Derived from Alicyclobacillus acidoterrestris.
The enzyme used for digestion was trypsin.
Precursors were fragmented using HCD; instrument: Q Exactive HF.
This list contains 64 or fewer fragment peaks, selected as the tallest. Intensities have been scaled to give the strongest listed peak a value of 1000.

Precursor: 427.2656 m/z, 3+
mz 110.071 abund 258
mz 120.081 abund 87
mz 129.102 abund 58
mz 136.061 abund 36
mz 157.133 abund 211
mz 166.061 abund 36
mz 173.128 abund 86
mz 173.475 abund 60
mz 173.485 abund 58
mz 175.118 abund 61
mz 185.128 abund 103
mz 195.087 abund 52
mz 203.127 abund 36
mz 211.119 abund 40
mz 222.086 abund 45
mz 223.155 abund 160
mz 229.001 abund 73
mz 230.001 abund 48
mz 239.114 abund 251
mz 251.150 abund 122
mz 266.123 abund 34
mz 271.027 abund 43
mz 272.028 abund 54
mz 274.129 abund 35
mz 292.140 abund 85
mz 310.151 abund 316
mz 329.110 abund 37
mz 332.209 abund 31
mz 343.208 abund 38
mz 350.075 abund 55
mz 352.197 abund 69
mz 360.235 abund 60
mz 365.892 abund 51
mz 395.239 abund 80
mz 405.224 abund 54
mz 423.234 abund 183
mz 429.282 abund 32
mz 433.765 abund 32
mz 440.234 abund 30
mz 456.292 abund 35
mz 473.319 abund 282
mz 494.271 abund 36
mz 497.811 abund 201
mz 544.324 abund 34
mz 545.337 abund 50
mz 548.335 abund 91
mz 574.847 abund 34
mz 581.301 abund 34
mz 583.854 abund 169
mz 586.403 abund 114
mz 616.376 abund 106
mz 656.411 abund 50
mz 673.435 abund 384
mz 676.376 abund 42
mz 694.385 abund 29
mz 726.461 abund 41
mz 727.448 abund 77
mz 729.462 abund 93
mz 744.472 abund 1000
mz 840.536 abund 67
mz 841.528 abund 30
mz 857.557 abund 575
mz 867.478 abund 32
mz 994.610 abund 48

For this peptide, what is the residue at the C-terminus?
It is lysine (K).

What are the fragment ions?
360.235 [y3 +RGK], 473.319 [y4 +L], 586.403 [y5 +I], 673.435 [y6 +S], 744.472 [y7 +A], 857.557 [y8 +I], 429.282 [y8^2], 994.610 [y9 +H], 497.811 [y9^2], 332.209 [y9^3], 548.335 [y10^2 +T], 365.892 [y10^3], 583.854 [y11^2 +A], 185.128 [b2 +LA], 423.234 [b4 +TH], 694.385 [b7 +IAS], 129.102 [y1-H2O], 343.208 [y3-NH3], 456.292 [y4-NH3], 656.411 [y6-NH3], 726.461 [y7-H2O], 727.448 [y7-NH3], 840.536 [y8-NH3], 574.847 [y11-H2O^2], 405.224 [b4-H2O], 676.376 [b7-H2O], 157.133 [a2], 395.239 [a4], 211.119 [internal TH-CO], 223.155 [internal HI-CO], 239.114 [internal TH], 251.150 [internal HI], 292.140 [internal ATH-H2O], 310.151 [internal ATH], 352.197 [internal THI], 110.071 [immonium H]

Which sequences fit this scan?
LATHIASILRGK [0.99]